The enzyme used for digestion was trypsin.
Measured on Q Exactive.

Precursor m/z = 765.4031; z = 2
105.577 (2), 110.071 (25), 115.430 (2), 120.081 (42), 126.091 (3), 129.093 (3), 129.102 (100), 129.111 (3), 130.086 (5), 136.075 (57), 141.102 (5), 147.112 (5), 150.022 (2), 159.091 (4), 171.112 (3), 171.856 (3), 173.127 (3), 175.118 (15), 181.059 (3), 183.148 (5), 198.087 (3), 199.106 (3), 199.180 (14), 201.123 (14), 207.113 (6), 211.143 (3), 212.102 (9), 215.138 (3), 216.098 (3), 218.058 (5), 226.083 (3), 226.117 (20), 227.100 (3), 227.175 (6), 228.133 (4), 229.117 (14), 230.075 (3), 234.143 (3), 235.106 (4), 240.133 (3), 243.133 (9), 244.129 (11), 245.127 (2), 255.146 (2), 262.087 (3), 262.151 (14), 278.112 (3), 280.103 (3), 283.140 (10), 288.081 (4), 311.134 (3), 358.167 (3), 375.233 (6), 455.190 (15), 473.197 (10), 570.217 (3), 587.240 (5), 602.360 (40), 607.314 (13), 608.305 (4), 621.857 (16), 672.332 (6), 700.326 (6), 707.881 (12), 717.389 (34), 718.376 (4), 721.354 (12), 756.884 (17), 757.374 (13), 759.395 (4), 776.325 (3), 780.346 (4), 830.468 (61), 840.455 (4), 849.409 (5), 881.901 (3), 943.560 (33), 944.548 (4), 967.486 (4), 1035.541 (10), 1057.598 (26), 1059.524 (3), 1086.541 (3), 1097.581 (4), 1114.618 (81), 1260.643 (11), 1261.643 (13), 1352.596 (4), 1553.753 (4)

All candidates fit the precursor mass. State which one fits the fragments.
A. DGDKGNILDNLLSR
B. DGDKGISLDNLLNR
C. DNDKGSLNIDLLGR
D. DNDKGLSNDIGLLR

It is A, DGDKGNILDNLLSR. Count of matched b and y ions: 15 for A, 7 for B, 5 for C and 5 for D.

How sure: very strong
Matched peaks: 175.118 y1, 262.151 y2, 375.233 y3, 602.360 y5, 717.389 y6, 830.468 y7, 943.560 y8, 1057.598 y9, 1114.618 y10, 621.857 y11^2, 707.881 y13^2, 288.081 b3, 473.197 b5, 587.240 b6, 700.326 b7, 245.127 y2-17, 1097.581 y10-17, 455.190 b5-18, 570.217 b6-17, 672.332 a7, 756.884 precursor-17^2, 173.127 internal-LS-28, 199.180 internal-IL-28, 201.123 internal-LS, 227.175 internal-IL, 228.133 internal-NI, 229.117 internal-LD, 230.075 internal-DN, 244.129 internal-DK, 129.111 imm. R